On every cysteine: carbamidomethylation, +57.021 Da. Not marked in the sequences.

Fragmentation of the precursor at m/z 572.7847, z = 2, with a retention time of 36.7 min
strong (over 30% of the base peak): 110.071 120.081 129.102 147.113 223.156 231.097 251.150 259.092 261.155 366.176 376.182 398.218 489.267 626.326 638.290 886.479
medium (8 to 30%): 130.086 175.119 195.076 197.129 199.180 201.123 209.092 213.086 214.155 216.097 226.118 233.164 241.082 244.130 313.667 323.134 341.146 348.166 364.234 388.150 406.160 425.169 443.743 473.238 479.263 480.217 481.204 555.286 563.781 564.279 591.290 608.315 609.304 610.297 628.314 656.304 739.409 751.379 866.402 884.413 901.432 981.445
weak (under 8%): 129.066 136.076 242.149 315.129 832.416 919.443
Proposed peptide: EEFIHIN(deam)NK
Assignment confidence: secure, 99%
Alternatives: nothing close
Formula: C51H77N13O17
Theoretical neutral mass: 1143.5560 Da
Precursor error: -1.0 ppm
Cleavages seen: 7 of 8
Protein's organism: Homo sapiens
Neutral mass: 1143.555 Da
Assigned peaks:
m/z 626.326: y5
m/z 261.155: y2
m/z 129.102: y1-18
m/z 120.081: Imm-F
m/z 259.092: b2
m/z 110.071: Imm-H
m/z 231.097: a2
m/z 376.182: y3
m/z 251.150: int(IH)
m/z 489.267: y4
m/z 638.290: b5-18
m/z 366.176: int(HIN(deam))
m/z 886.479: y7
m/z 147.113: y1
m/z 223.156: int(IH-28)
m/z 398.218: int(FIH)
m/z 564.279: precursor-18^2 iso1
m/z 241.082: b2-18
m/z 866.402: b7-18
m/z 739.409: y6
m/z 244.130: y2-17
m/z 563.781: precursor-18^2
m/z 313.667: y5^2
m/z 406.160: b3
m/z 130.086: y1-17
m/z 388.150: b3-18
m/z 656.304: b5
m/z 884.413: b7
m/z 609.304: y5-17
m/z 443.743: y7^2
m/z 751.379: b6-18
m/z 364.234: int(IHI)
m/z 480.217: int(HIN(deam)N)
m/z 479.263: int(IHIN(deam))

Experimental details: Sample source (organism): Homo sapiens. Fragmentation used: HCD.